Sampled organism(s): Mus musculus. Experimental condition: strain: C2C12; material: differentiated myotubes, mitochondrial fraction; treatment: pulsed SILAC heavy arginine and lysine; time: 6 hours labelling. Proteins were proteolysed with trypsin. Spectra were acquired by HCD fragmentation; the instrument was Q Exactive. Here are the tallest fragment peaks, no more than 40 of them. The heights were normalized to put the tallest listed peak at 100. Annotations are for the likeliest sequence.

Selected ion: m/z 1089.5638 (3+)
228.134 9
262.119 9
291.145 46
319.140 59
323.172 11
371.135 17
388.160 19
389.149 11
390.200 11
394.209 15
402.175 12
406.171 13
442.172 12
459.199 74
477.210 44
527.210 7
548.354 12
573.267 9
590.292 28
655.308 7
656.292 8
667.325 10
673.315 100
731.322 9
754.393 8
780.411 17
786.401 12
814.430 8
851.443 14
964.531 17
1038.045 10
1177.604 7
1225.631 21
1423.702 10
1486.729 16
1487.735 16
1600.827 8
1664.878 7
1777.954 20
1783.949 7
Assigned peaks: y3 390.20, y6 673.32, y7 786.40, y14 1486.73, y17 1783.95, y23++ 1225.63, b2 319.14, b3 406.17, b4 477.21, b5 590.29, y6-H2O 655.31, y6-NH3 656.29, b3-H2O 388.16, b3-NH3 389.15, b4-H2O 459.20, b5-NH3 573.27, b28-NH3++ 1487.74, a2 291.15, int. IN 228.13, int. PPQ 323.17, int. PPQA 394.21, int. PADNE 527.21, int. PPQAC(cam)I 667.33
Call: (cam)-NFSAIINPPQAC(cam)ILAIGASEDKLIPADNEK (0.40)